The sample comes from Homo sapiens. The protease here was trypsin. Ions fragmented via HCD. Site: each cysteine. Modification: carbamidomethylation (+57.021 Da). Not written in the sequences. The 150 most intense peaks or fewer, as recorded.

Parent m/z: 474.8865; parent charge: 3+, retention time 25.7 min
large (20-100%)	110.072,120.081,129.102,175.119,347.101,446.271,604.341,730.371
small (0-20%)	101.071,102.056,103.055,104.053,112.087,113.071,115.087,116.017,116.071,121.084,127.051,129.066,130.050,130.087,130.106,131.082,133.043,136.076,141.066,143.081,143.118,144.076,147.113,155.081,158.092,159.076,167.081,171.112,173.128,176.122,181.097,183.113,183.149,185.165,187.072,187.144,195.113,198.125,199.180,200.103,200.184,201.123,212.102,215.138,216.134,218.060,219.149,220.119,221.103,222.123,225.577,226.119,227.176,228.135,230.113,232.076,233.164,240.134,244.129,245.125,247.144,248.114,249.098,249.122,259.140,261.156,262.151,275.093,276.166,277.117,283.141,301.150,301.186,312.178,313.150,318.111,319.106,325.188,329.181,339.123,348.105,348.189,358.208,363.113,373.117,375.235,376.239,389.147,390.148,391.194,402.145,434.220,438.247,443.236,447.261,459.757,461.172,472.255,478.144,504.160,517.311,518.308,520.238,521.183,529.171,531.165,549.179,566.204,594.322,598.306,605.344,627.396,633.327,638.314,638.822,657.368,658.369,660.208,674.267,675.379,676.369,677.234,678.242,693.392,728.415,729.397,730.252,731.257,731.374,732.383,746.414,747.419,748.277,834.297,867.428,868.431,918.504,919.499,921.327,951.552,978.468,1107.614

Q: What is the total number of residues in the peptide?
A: It has 14 residues.

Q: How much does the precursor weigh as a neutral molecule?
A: The neutral mass is 1421.638 Da, from (m/z − 1.00728) × 3.

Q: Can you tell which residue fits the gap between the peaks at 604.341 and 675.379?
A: The interval measures 71.038 and matches alanine (A), residue mass 71.037.

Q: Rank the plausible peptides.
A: CGEMAQAASAAVTR - almost certain

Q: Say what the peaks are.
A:
101.071 immonium Q
102.056 immonium E
104.053 immonium M
112.087 immonium R-17
133.043 a1
158.092 y1-17
175.119 y1
176.122 y1 iso1
212.102 internal AAS-18
218.060 b2
230.113 internal AAS
259.140 y2-17
276.166 y2
301.150 internal AASA
318.111 internal GEM
319.106 a3
329.181 internal SAAV
347.101 b3
348.105 b3 iso1
358.208 y3-17
375.235 y3
376.239 y3 iso1
389.147 internal GEMA
446.271 y4
478.144 b4
517.311 y5
521.183 a5
531.165 b5-18
549.179 b5
604.341 y6
605.344 y6 iso1
657.368 y7-18
660.208 b6-17
675.379 y7
677.234 b6
678.242 b6 iso1
729.397 y8-17
746.414 y8
747.419 y8 iso1
748.277 b7

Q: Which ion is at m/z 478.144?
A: Assignment for m/z 478.144: b4, i.e. the first 4 residues (CGEM), charge 1+.

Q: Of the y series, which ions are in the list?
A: y1, y2, y3, y4, y5, y6, y7 and y8.